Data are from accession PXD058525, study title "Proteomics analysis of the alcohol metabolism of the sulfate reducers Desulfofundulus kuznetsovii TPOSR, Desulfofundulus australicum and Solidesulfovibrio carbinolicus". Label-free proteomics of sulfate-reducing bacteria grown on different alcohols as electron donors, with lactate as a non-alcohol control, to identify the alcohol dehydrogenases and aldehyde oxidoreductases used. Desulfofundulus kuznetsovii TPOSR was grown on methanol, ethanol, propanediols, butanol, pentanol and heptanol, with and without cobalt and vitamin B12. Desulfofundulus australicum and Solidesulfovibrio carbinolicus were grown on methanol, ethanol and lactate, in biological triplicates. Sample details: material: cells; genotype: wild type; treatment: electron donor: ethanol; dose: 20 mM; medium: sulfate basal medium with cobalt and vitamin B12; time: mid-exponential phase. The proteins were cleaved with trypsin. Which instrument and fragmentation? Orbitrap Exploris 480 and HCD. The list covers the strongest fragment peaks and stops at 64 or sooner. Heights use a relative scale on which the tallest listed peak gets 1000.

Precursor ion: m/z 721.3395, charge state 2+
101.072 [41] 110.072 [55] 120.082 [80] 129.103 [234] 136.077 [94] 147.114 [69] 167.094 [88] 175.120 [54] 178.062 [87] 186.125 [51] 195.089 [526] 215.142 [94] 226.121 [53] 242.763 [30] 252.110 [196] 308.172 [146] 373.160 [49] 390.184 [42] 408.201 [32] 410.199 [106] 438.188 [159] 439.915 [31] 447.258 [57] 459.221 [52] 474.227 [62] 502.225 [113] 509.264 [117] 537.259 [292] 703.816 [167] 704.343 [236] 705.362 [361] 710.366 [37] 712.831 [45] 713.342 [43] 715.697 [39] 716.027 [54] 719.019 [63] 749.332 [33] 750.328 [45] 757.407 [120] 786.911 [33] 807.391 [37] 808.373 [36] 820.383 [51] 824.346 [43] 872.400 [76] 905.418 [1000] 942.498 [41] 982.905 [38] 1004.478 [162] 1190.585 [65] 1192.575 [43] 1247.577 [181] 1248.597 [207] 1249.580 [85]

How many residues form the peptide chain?
Number of residues: 13.

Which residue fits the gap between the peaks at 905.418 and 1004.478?
Observed difference: 99.060. Matching residue: valine (V). Residue mass: 99.068.

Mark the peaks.
imm. Q at 101.072, imm. H at 110.072, a2 at 167.094, y1 at 175.120, b2 at 195.089, b3 at 252.110, b4 at 438.188, y4-NH3 at 502.225, a5 at 509.264, b5 at 537.259, parent-NH3++ at 712.831, y7 at 808.373, y8 at 905.418, y9 at 1004.478, y10 at 1190.585, y11 at 1247.577

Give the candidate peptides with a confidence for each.
GHGWVPGMTSEQR 0.99

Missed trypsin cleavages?
No, none.

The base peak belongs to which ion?
What appears at m/z 905.418 is y8, namely the last 8 residues (PGMTSEQR), charge 1+.